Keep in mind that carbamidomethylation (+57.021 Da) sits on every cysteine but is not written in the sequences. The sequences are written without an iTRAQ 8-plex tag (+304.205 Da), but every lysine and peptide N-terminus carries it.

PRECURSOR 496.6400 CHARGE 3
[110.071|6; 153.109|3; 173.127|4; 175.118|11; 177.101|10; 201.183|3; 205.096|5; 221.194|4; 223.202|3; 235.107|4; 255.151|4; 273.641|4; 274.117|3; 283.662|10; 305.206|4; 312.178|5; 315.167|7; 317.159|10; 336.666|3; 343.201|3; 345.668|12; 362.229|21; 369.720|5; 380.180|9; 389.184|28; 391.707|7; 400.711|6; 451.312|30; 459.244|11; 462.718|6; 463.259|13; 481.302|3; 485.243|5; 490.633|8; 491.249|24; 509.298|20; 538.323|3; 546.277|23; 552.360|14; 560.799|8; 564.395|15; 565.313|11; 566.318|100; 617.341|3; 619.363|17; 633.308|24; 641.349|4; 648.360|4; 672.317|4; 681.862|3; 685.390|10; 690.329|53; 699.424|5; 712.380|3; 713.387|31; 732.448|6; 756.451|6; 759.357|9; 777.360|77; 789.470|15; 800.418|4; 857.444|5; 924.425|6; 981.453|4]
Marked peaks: 369.720: y4-H2O++, 451.312: y1, 490.633: p-H2O+++, 552.360: y2, 619.363: b4, 699.424: y3, 732.448: b5, 756.451: y4, 789.470: b6
Ranking:
1) TVGGLGFTK (confidence 0.90)
Mods: only the fixed ones; Share of listed intensity explained: 13%; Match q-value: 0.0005; Protein: Peroxiredoxin (PHATRDRAFT_22388, B7G6X0); Measured neutral mass: 1486.898 Da

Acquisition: Material from Phaeodactylum tricornutum was analysed. Sample details: material: cells. Digestion of the proteins employed trypsin. Source instrument: LTQ Orbitrap Velos.